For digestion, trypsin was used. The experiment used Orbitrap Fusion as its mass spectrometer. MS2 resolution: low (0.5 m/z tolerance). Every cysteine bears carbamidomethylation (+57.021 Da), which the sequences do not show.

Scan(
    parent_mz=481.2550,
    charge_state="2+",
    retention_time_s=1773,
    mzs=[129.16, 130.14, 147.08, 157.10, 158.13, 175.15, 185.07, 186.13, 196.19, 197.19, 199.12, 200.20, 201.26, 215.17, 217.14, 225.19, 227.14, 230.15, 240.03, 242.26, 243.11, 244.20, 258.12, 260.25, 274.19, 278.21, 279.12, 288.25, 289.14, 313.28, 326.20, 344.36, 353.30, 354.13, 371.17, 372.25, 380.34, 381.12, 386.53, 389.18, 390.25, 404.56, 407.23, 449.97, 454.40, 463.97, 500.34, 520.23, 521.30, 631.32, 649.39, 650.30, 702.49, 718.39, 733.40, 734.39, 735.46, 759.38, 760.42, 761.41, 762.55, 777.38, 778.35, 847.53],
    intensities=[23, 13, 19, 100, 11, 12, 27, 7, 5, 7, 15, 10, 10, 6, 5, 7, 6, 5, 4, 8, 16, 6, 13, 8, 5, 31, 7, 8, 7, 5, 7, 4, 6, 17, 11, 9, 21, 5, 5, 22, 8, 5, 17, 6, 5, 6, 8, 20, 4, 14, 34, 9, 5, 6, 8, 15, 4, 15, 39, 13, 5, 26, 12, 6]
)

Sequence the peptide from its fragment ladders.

At charge 2+, a precursor m/z of 481.2550 gives a neutral mass of 960.495 Da.

With water plus a proton (19.018) as the starting point, the y ladder from the C-terminus reads:
y1 147.08: +128.06 = K/Q
y2 278.21: +131.13 = M
y3 407.23: +129.02 = E
y4 520.23: +113.00 = L/I
y5 649.39: +129.16 = E
y6 777.38: +127.99 = K/Q
Remainder from the last y ion to MH+: 184.12 = tentatively A + L/I, or P + S, order unknown

b ladder from the N-terminus, baseline proton = 1.007:
b2 185.07: +184.06 = tentatively A + L/I, or P + S, order unknown
b3 313.28: +128.21 = K/Q

So far the sequence reads {184.06}(K/Q)ELEM(K/Q), with masses in place of the unread parts. Each L may be isoleucine.

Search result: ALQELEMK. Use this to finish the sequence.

The gap of 184.06 is AL, calculated 184.121.
Its calculated mass is 960.495 Da, and the precursor gives 960.495.

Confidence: very strong
Ion assignments: y(1) at 147.08 | y(2) at 278.21 | y(3) at 407.23 | y(4) at 520.23 | y(5) at 649.39 | y(6) at 777.38 | b(2) at 185.07 | b(3) at 313.28 | y(1)-H2O at 129.16 | y(5)-H2O at 631.32 | y(6)-H2O at 759.38 | y(6)-H2O++ at 380.34 | a(2) at 157.10 | y(3)-H2O or y(6)++ at 389.18 | y(4) M+1 at 521.30 | y(5) M+1 at 650.30 | y(6) M+1 at 778.35